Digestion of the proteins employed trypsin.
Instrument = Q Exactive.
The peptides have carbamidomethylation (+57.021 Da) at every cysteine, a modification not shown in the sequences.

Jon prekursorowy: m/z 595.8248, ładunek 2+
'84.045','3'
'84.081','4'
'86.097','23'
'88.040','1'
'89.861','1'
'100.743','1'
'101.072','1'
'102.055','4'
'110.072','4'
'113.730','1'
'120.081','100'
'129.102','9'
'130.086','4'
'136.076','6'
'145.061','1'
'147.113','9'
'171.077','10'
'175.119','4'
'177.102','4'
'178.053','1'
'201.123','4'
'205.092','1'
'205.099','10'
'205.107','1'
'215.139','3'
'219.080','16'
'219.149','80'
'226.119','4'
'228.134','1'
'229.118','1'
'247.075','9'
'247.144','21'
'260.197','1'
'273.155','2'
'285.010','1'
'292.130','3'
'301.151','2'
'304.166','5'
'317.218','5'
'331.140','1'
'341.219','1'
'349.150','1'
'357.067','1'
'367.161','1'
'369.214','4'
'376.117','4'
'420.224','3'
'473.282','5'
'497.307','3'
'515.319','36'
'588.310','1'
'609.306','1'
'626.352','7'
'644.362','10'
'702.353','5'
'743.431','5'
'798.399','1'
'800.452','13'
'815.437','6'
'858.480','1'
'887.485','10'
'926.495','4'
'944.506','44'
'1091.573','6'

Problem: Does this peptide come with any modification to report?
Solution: No, none to report.

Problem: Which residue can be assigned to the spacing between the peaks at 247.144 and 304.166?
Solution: The spacing comes out at 57.022. That corresponds to glycine (G), residue mass 57.021.

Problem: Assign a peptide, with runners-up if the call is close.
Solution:
1) VFGSGVEPTGLK (confidence 99%)

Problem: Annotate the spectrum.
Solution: 147.113 [y1]; 260.197 [y2]; 317.218 [y3]; 515.319 [y5]; 644.362 [y6]; 743.431 [y7]; 800.452 [y8]; 887.485 [y9]; 944.506 [y10]; 1091.573 [y11]; 247.144 [b2]; 304.166 [b3]; 129.102 [y1-H2O]; 130.086 [y1-NH3]; 497.307 [y5-H2O]; 626.352 [y6-H2O]; 926.495 [y10-H2O]; 219.149 [a2]; 145.061 [int. GS]; 177.102 [int. FG-CO]; 201.123 [int. VE-CO]; 205.099 [int. FG]; 229.118 [int. VE]; 292.130 [int. FGS]; 301.151 [int. GSGV]; 349.150 [int. FGSG]; 369.214 [int. PTGL]; 84.045 [imm. E-H2O]; 84.081 [imm. K-NH3]; 86.097 [imm. L/I]; 102.055 [imm. E]; 120.081 [imm. F]

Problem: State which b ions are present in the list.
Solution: b2 and b3.

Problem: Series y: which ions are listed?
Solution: y1, y2, y3, y5, y6, y7, y8, y9, y10 and y11.

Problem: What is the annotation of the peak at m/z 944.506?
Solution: m/z 944.506 is identified as y10, representing the last 10 residues (GSGVEPTGLK), charge 1+.